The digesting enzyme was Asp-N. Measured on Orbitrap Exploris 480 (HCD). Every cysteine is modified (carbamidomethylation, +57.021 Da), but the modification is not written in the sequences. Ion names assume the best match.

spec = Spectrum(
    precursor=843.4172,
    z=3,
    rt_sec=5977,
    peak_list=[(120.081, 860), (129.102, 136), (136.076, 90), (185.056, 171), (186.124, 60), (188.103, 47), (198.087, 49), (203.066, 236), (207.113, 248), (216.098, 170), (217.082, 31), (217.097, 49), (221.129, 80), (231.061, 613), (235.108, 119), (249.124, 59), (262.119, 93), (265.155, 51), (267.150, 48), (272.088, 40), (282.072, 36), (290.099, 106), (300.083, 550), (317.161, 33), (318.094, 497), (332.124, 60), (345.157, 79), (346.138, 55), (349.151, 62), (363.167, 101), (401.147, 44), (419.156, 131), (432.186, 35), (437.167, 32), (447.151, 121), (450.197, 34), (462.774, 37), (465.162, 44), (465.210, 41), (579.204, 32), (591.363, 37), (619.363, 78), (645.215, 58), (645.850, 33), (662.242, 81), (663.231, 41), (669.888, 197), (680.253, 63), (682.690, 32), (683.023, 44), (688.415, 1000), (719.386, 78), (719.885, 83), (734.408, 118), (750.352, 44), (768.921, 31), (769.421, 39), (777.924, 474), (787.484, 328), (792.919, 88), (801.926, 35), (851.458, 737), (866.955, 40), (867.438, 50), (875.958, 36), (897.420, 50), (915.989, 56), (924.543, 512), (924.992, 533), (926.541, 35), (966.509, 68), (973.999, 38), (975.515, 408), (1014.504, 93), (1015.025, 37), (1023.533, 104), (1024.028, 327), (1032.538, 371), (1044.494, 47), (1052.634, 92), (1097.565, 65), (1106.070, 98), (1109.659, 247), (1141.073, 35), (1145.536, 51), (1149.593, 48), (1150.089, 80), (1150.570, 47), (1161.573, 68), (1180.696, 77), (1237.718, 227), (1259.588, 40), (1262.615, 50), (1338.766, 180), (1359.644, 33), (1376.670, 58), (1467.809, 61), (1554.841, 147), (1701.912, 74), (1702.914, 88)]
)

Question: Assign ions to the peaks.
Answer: 120.081 F immonium, 186.124 int(GK), 188.103 int(NT-CO), 198.087 int(NT-H2O), 203.066 a2, 207.113 int(SF-CO), 216.098 int(NT), 217.082 int(SE), 217.097 int(SF-H2O), 221.129 int(TF-CO), 231.061 b2, 235.108 int(SF), 249.124 int(TF), 262.119 int(FN), 265.155 y2, 290.099 a3, 300.083 b3-H2O, 318.094 b3, 345.157 int(FNT-H2O), 349.151 int(SFN), 363.167 int(FNT), 437.167 a4, 447.151 b4-H2O, 450.197 int(SFNT), 462.774 y8^2+, 465.162 b4, 579.204 b5, 591.363 y5, 619.363 y12^2+, 662.242 b6-H2O, 663.231 b6-NH3, 669.888 y13^2+, 680.253 b6, 688.415 y6, 734.408 y14^2+, 768.921 y15-H2O^2+, 769.421 y15-H2O^2+ M+1, 777.924 y15^2+, 787.484 y7, 851.458 y16^2+, 915.989 y17-H2O^2+, 924.543 y8, 924.992 y17^2+, 966.509 y18-H2O^2+, 975.515 y18^2+, 1023.533 y19-H2O^2+, 1024.028 y19-NH3^2+, 1032.538 y19^2+, 1052.634 y9, 1097.565 y20-NH3^2+, 1106.070 y20^2+, 1109.659 y10, 1141.073 y21-NH3^2+, 1149.593 y21^2+, 1150.089 y21^2+ M+1, 1180.696 y11, 1237.718 y12, 1338.766 y13, 1467.809 y14, 1554.841 y15, 1701.912 y16, 1702.914 y16 M+1

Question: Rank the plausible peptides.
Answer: {"DDSFNTFFSETGAGKHVPRAVFV": "90%"}

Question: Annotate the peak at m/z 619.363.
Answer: m/z 619.363 is labelled y12^2+, which refers to the last 12 residues (GAGKHVPRAVFV), charge 2+.

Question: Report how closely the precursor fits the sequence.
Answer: The mass error is +6.6 ppm, as the calculated m/z is 843.4117.

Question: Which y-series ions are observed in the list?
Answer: y2, y5, y6, y7, y8, y9, y10, y11, y12, y13, y14, y15, y16, y17, y18, y19, y20 and y21.